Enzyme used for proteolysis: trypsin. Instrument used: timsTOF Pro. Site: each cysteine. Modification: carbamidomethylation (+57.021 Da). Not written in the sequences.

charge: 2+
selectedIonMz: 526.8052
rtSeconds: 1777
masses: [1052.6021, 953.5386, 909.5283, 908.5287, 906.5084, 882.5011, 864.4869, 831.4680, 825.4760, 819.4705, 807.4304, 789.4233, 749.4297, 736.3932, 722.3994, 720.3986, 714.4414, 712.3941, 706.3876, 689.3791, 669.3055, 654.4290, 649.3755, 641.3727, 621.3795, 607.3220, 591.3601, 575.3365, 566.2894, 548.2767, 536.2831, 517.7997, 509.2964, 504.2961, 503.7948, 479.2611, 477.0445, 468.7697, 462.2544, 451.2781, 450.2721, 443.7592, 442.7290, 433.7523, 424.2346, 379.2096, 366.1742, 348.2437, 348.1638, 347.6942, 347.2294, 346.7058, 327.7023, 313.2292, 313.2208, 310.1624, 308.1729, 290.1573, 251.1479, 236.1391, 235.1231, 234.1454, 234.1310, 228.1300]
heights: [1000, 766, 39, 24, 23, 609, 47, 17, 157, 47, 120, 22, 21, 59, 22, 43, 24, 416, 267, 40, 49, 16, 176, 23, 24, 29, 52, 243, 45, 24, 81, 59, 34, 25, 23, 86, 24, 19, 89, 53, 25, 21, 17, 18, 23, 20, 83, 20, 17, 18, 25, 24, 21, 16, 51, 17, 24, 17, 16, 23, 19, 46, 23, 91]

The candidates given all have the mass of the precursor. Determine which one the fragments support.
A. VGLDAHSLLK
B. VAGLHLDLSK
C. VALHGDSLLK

Candidate B, VAGLHLDLSK. Ion matches (b and y): 2 for A, 13 for B and 4 for C.

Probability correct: 0.99
Peak labels: precursor at 1052.6021 | y9 at 953.5386 | y8 at 882.5011 | y6 at 712.3941 | b7 at 706.3876 | y5 at 575.3365 | y7 at 825.4760 | b3 at 228.1300 | y4 at 462.2544 | int LHLD at 479.2611 | int HLD at 366.1742 | precursor-H2O²⁺ at 517.7997 | b6 at 591.3601 | b8 at 819.4705 | y8-H2O at 864.4869 | y2 at 234.1454 | y3 at 347.2294 | int GLH at 308.1729 | b9 at 906.5084 | int AGLH at 379.2096 | y6-H2O²⁺ at 347.6942 | int LH at 251.1479